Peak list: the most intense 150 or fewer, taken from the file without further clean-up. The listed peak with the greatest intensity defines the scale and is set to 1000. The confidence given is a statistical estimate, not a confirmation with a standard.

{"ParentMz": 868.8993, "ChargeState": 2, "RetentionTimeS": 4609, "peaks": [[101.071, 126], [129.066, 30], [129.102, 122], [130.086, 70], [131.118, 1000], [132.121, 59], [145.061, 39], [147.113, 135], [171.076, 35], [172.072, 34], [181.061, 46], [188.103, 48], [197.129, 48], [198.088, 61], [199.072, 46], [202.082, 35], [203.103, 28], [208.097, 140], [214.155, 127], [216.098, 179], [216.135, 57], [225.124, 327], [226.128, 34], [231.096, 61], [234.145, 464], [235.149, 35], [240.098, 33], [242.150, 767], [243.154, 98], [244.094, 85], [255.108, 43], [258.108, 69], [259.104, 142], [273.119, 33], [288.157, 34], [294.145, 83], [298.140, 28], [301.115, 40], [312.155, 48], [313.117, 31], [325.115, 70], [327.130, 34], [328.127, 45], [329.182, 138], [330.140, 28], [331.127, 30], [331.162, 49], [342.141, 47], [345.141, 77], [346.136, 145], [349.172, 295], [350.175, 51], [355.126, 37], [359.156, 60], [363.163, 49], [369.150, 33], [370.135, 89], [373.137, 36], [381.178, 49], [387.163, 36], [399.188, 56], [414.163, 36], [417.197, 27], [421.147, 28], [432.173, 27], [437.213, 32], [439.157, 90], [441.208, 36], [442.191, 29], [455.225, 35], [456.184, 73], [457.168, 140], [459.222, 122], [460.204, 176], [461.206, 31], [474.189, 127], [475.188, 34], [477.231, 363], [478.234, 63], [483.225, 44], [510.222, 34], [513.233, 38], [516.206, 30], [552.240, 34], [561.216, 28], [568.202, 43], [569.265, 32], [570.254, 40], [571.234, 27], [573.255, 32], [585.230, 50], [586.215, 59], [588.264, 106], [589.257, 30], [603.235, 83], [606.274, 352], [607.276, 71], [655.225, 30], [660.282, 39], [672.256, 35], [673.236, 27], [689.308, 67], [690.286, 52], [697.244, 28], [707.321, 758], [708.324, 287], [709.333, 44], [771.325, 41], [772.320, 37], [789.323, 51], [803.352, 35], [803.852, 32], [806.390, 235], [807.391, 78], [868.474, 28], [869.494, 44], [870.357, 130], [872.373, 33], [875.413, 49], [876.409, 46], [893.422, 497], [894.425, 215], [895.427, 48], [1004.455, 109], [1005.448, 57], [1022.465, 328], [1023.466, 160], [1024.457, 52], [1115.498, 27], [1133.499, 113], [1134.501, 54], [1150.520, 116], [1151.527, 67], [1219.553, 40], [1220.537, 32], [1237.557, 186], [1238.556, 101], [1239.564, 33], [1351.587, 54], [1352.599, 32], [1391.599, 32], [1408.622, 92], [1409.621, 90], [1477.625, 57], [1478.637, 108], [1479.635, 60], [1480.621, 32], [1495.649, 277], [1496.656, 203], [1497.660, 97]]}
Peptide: LQSGNSQESVTEQDSK
Reliability: 0.99
PTMs: none
Theoretical neutral mass: 1735.7861 Da
Error: -1.2 ppm
Matched intensity: 73%
Cleavages seen: 14 of 15
Neutral mass: 1735.784 Da
Cleavage: one end was not made by the enzyme
Stretches of unproven order: L1-Q2
Assignments:
  101.071 immonium Q
  129.102 y1-H2O
  130.086 y1-NH3
  145.061 internal SG
  147.113 y1
  172.072 internal GN
  188.103 internal QS-CO
  198.088 internal QS-H2O
  202.082 internal NS
  203.103 internal TE-CO
  214.155 a2
  216.098 internal QS
  216.135 y2-H2O
  225.124 b2-NH3
  226.128 b2-NH3 isotope
  231.096 internal TE
  234.145 y2
  235.149 y2 isotope
  240.098 internal QE-H2O
  242.150 b2
  243.154 b2 isotope
  244.094 internal QD
  255.108 internal QSG-H2O
  258.108 internal QE
  259.104 internal SGN
  273.119 internal QSG
  288.157 internal SVT
  312.155 b3-NH3
  313.117 internal QDS-H2O
  327.130 internal SQE-H2O
  329.182 b3
  330.140 internal NSQ
  331.127 internal QDS
  331.162 y3-H2O
  345.141 internal SQE
  346.136 internal SGNS
  349.172 y3
  350.175 y3 isotope
  355.126 internal EQD-H2O
  359.156 internal TEQ
  373.137 internal EQD
  387.163 internal QSGN
  417.197 internal ESVT
  432.173 internal SQES
  459.222 y4-H2O
  460.204 y4-NH3
  461.206 y4-NH3 isotope
  477.231 y4
  478.234 y4 isotope
  483.225 b5-NH3
  569.265 b6-H2O
  570.254 b6-NH3
  588.264 y5-H2O
  606.274 y5
  607.276 y5 isotope
  689.308 y6-H2O
  707.321 y6
  708.324 y6 isotope
  709.333 y6 2nd isotope
  803.352 y15-H2O^2
  803.852 y15-H2O^2 isotope
  806.390 y7
  807.391 y7 isotope
  875.413 y8-H2O
  876.409 y8-H2O isotope
  893.422 y8
  894.425 y8 isotope
  895.427 y8 2nd isotope
  1004.455 y9-H2O
  1022.465 y9
  1023.466 y9 isotope
  1133.499 y10-NH3
  1134.501 y10-NH3 isotope
  1150.520 y10
  1151.527 y10 isotope
  1219.553 y11-H2O
  1220.537 y11-NH3
  1237.557 y11
  1238.556 y11 isotope
  1239.564 y11 2nd isotope
  1351.587 y12
  1352.599 y12 isotope
  1391.599 y13-NH3
  1408.622 y13
  1409.621 y13 isotope
  1478.637 y14-NH3
  1479.635 y14-NH3 isotope
  1495.649 y14
  1496.656 y14 isotope
  1497.660 y14 2nd isotope

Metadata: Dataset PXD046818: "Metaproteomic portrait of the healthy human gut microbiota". Sample conditions: organism: human gut metagenome; material: feces; clinical group: healthy. Proteolysis: trypsin. MS2 spectra: HCD, acquired on orbitrap.